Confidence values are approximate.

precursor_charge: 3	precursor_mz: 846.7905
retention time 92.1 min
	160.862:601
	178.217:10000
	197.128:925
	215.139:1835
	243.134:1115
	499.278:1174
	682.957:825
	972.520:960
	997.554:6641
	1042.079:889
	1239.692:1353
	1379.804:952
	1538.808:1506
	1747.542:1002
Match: EIVDPLYGIAEVEIPNIQK(gg)QR
ID confidence: low, 60%
Assigned peaks:
	160.862:601 (unassigned)
	178.217:10000 (unassigned)
	197.128:925 (unassigned)
	215.139:1835 (a2)
	243.134:1115 (b2)
	499.278:1174 (y7 2+)
	682.957:825 (unassigned)
	972.520:960 (unassigned)
	997.554:6641 (y7)
	1042.079:889 (unassigned)
	1239.692:1353 (y9)
	1379.804:952 (unassigned)
	1538.808:1506 (y12)
	1747.542:1002 (unassigned)

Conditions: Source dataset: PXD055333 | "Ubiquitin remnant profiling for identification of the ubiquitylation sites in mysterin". The analysed material came from Homo sapiens. Conditions of this sample: strain: HEK293T; material: cells; genotype: mysterin RZ finger mutant (H4509A) overexpression; extract: K-ε-GG ubiquitin remnant peptide enrichment. The proteins underwent trypsin digestion. These are HCD spectra acquired on Orbitrap Fusion Lumos.